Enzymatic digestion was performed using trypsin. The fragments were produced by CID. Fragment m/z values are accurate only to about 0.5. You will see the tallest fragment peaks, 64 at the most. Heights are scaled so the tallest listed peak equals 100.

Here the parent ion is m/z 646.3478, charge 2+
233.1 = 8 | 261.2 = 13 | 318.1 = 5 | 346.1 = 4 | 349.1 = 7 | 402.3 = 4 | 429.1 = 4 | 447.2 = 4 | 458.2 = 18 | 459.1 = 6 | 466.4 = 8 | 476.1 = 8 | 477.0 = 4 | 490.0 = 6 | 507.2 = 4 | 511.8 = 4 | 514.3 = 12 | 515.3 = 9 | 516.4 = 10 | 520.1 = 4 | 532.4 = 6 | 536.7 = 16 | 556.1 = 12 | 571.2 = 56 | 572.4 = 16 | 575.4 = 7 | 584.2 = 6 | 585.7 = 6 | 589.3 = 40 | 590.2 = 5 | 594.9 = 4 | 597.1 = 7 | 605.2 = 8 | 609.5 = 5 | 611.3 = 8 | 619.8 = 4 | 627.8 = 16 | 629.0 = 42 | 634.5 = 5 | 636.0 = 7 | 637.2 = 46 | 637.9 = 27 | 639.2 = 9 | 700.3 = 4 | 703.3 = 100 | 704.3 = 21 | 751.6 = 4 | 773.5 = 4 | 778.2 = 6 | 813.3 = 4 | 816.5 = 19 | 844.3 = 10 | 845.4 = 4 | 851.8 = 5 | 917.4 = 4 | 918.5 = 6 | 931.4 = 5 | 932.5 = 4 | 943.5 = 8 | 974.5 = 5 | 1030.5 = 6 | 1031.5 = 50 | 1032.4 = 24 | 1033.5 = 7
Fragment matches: 703.3 is y7 | 571.2 is b6-H2O | 1031.5 is y11 | 637.2 is precursor-H2O++ | 589.3 is b6 | 1032.4 is y11 13C | 704.3 is y7 13C | 816.5 is y8 | 458.2 is b5-H2O | 572.4 is b6-H2O 13C | 261.2 is b2 | 516.4 is y11++ | 844.3 is b9 | 233.1 is a2 | 476.1 is b5 | 943.5 is b10 | 349.1 is y3 | 459.1 is b5-H2O 13C | 1030.5 is b11 | 974.5 is y10 | 590.2 is b6 13C | 318.1 is b3 | 917.4 is y9 | 845.4 is b9 13C
Match: IFGGTIPGTVSDK 99%
Theoretical neutral mass: 1290.6820 Da | Precursor error: -0.7 ppm | Order not fixed by the main ion series: I1-F2, P7-T9, D12-K13